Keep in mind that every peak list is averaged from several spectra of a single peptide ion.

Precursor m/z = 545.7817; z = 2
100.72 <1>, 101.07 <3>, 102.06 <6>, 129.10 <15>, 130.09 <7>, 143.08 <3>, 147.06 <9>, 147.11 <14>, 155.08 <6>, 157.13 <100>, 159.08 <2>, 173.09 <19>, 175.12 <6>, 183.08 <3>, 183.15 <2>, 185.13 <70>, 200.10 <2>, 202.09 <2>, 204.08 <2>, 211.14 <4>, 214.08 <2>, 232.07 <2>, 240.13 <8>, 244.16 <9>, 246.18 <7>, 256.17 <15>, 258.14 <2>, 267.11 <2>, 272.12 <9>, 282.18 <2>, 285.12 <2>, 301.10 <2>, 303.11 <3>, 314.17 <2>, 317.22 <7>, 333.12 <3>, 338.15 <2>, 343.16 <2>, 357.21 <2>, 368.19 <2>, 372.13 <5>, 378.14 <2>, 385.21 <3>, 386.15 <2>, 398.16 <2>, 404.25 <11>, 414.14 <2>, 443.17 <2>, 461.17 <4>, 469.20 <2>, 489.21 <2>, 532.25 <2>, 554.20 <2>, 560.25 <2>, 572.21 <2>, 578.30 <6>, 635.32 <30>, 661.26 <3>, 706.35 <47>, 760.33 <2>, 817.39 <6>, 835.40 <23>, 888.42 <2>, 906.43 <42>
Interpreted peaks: 102.06 = immonium E, 129.10 = y1-H2O+, 130.09 = y1-NH3+, 147.11 = y1+, 157.13 = a2+, 159.08 = SA internal, 185.13 = b2+, 204.08 = GC(+71.04)-CO internal, 232.07 = GC(+71.04) internal, 240.13 = SAV-H2O internal, 246.18 = y2+, 256.17 = b3+, 258.14 = SAV internal, 272.12 = AEA internal, 303.11 = AGC(+71.04) internal, 314.17 = LAE internal, 317.22 = y3+, 333.12 = C(+71.04)SA internal, 357.21 = a4+, 385.21 = b4+, 404.25 = y4+, 578.30 = y5+, 635.32 = y6+, 706.35 = y7+, 817.39 = y8-H2O+, 835.40 = y8+, 888.42 = y9-H2O+, 906.43 = y9+
Best match: ALAEAGC(+71.04)SAVK
Estimated confidence: 99%
Modified residues: propionamide on C7
Elemental formula: C45H79N13O16S
Calculated monoisotopic mass: 1089.5488 Da
Explained intensity: 79%
Taxon: Escherichia coli

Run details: Organism of origin: Escherichia coli. The data were collected using HCD fragmentation.